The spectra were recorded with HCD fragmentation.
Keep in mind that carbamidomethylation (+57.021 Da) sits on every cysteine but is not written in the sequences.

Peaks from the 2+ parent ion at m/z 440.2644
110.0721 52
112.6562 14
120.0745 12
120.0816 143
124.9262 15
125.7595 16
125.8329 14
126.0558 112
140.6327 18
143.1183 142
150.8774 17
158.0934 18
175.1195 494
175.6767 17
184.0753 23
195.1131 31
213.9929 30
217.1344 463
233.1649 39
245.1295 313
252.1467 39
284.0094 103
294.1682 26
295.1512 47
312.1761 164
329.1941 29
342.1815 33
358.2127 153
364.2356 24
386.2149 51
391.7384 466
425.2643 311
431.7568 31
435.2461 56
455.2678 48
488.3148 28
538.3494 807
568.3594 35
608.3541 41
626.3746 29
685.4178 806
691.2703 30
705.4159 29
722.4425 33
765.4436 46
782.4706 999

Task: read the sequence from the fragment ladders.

Precursor neutral mass is 878.514 Da (m/z 440.2644, charge state 2+).

y series | from C-terminus | start H2O + H+ (19.018):
y1 175.1195: +156.1017 = R
y2 312.1761: +137.0566 = H
y3 425.2643: +113.0882 = L/I
y4 538.3494: +113.0851 = L/I
y5 685.4178: +147.0684 = F
y6 782.4706: +97.0528 = P
Remainder from the last y ion to MH+: 97.05 = P

From the N-terminus, the b series, with one proton (1.007) as its origin:
b2 195.1131: +194.1058 = a mass that would fit P + P
b3 342.1815: +147.0684 = F
b4 455.2678: +113.0863 = L/I
b6 705.4159: +250.1481 = a gap, perhaps H + L/I
From the last b ion to the whole peptide (MH+ - H2O): 156.10 = R

The spectrum is assigned to PPFLLHR, calculated mass 878.513 Da. Caveat: nothing in these steps tells L from I.

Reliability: almost certain
Peak assignments: y1 at 175.1195, y2 at 312.1761, y3 at 425.2643, y4 at 538.3494, y5 at 685.4178, y6 at 782.4706, y6 2+ at 391.7384, b2 at 195.1131, b3 at 342.1815, b4 at 455.2678, b6 at 705.4159, y1-NH3 at 158.0934, y2-H2O at 294.1682, y2-NH3 at 295.1512, y6-NH3 at 765.4436, precursor-NH3 2+ at 431.7568, internal PF-CO at 217.1344, internal PF at 245.1295, internal PFL at 358.2127, internal LLH at 364.2356, internal PFLLH at 608.3541, imm H at 110.0721, imm F at 120.0816